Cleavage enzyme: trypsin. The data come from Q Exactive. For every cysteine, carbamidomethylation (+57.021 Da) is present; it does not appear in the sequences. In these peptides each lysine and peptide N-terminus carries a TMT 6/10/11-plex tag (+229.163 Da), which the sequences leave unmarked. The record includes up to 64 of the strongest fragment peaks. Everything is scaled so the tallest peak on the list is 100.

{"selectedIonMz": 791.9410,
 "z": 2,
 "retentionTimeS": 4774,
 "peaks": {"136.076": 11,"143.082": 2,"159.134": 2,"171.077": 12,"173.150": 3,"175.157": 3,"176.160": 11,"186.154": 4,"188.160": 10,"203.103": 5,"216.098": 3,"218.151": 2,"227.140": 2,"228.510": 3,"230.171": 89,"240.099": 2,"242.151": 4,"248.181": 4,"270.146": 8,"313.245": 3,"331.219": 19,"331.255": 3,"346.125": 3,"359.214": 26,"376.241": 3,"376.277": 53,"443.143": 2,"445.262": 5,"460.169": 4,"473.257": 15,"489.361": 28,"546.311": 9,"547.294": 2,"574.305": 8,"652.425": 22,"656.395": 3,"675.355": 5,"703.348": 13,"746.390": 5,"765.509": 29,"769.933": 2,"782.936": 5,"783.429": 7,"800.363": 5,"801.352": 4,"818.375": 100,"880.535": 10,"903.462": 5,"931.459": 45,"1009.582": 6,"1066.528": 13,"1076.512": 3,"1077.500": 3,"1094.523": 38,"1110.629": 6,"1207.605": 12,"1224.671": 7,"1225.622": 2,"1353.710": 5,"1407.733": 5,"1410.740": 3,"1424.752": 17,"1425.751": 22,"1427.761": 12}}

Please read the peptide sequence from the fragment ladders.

Precursor: m/z 791.9410; charge: 2+; neutral mass: 1581.867 Da.

y series, read from the C-terminus, starting from water plus a proton (19.018):
y1 376.277: +357.259 = K(+229.16)
y2 489.361: +113.084 = L/I
y3 652.425: +163.064 = Y
y4 765.509: +113.084 = L/I
y5 880.535: +115.026 = D
y6 1009.582: +129.047 = E
y7 1110.629: +101.047 = T
y8 1224.671: +114.042 = N
From the last y ion to the intact peptide (MH+): 358.20 = E with the terminal +229.16

b ladder from the N-terminus, baseline proton = 1.007:
b1 359.214: +358.207 = E with the terminal +229.16
b2 473.257: +114.043 = N
b3 574.305: +101.048 = T
b4 703.348: +129.043 = E
b5 818.375: +115.027 = D
b6 931.459: +113.084 = L/I
b7 1094.523: +163.064 = Y
b8 1207.605: +113.082 = L/I
Subtracting water and the last b ion from MH+: 357.26 = K(+229.16)

It matches ENTEDLYIK, which is 1581.866 Da by calculation. The ladders do not distinguish L from I.

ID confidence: high, 99%
Annotation: 376.277 -> y(1), 489.361 -> y(2), 652.425 -> y(3), 765.509 -> y(4), 880.535 -> y(5), 1009.582 -> y(6), 1110.629 -> y(7), 1224.671 -> y(8), 359.214 -> b(1), 473.257 -> b(2), 574.305 -> b(3), 703.348 -> b(4), 818.375 -> b(5), 931.459 -> b(6), 1094.523 -> b(7), 1207.605 -> b(8), 800.363 -> b(5)-H2O, 801.352 -> b(5)-NH3, 1076.512 -> b(7)-H2O, 1077.500 -> b(7)-NH3, 331.219 -> a(1), 445.262 -> a(2), 546.311 -> a(3), 675.355 -> a(4), 903.462 -> a(6), 1066.528 -> a(7), 782.936 -> precursor-H2O^2+, 783.429 -> precursor-NH3^2+, 216.098 -> int. NT, 346.125 -> int. TED, 460.169 -> int. NTED, 136.076 -> Y immonium, 230.171 -> whole tag